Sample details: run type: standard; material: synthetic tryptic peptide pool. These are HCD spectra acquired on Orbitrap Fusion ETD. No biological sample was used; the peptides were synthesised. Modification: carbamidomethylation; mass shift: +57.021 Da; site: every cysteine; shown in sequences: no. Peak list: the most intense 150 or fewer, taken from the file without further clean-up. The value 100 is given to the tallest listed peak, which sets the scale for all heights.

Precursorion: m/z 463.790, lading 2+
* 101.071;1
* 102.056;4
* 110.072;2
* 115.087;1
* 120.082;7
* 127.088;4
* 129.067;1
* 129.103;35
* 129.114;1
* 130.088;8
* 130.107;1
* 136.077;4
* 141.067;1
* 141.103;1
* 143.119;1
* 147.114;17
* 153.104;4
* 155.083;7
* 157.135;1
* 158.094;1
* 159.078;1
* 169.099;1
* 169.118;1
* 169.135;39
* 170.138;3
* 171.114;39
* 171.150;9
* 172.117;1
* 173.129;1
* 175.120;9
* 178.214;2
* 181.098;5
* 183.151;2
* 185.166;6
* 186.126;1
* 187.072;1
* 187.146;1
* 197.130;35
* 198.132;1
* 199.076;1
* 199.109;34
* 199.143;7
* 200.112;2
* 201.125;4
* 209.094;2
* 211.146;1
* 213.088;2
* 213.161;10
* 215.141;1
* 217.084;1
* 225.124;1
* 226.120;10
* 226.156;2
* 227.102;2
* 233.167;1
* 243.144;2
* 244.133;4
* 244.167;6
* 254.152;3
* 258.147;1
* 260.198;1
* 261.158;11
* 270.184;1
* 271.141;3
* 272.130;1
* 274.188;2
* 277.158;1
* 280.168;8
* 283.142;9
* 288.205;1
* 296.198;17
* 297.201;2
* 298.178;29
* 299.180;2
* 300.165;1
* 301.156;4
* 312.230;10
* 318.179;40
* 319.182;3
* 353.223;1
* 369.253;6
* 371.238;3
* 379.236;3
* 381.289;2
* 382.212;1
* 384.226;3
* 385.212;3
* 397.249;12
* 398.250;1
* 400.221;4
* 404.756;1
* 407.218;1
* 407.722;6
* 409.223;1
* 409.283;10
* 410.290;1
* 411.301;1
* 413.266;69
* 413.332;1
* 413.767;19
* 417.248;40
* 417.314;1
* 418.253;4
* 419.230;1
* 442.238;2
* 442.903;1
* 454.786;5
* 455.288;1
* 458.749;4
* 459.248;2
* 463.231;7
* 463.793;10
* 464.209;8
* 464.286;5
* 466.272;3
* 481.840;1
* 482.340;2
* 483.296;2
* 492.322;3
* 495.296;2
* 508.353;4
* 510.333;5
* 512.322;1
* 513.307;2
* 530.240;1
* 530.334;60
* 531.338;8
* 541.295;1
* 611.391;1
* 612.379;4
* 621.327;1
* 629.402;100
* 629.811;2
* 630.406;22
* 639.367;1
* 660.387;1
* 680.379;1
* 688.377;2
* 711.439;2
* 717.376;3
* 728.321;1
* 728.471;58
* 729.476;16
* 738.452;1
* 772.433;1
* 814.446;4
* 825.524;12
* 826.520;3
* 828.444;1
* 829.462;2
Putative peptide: TPVVLVGNK [0.99]
Calculated mass: 925.5597 Da; Share of listed intensity explained: 82%; Backbone bonds with an ion: 8 of 8; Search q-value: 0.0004; Neutral mass: 925.565 Da; Peptide ends: one end was not made by the enzyme; Residues the ladder does not order: none
Identified fragments: 129.10 is y1-H2O; 130.09 is y1-NH3; 130.11 is y1-H2O M+1; 147.11 is y1; 169.14 is internal-PV-CO; 170.14 is internal-PV-CO M+1; 171.11 is a2; 171.15 is internal-VV-CO; 172.12 is a2 M+1; 181.10 is b2-H2O; 185.17 is internal-VL-CO; 197.13 is internal-PV; 198.13 is internal-PV M+1; 199.11 is b2; 199.14 is internal-VV; 200.11 is b2 M+1; 213.16 is internal-VL; 243.14 is y2-H2O; 244.13 is y2-NH3; 261.16 is y2; 270.18 is a3; 271.14 is internal-VGN; 280.17 is b3-H2O; 296.20 is internal-PVV; 297.20 is internal-PVV M+1; 298.18 is b3; 299.18 is b3 M+1; 300.17 is y3-H2O; 301.16 is y3-NH3; 312.23 is internal-VVL; 318.18 is y3; 319.18 is y3 M+1; 369.25 is a4; 379.24 is b4-H2O; 384.23 is internal-LVGN; 397.25 is b4; 398.25 is b4 M+1; 400.22 is y4-NH3; 404.76 is y8-NH3^2+; 409.28 is internal-PVVL; 410.29 is internal-PVVL M+1; 411.30 is internal-VVLV; 413.27 is y8^2+; 413.77 is y8^2+ M+1; 417.25 is y4; 418.25 is y4 M+1; 454.79 is precursor-H2O^2+; 455.29 is precursor-H2O^2+ M+1; 463.79 is precursor^2+; 464.29 is precursor^2+ M+1; 482.34 is a5; 492.32 is b5-H2O; 508.35 is internal-PVVLV; 510.33 is b5; 513.31 is y5-NH3; 530.33 is y5; 531.34 is y5 M+1; 612.38 is y6-NH3; 629.40 is y6; 630.41 is y6 M+1; 711.44 is y7-NH3; 728.47 is y7; 729.48 is y7 M+1; 825.52 is y8; 826.52 is y8 M+1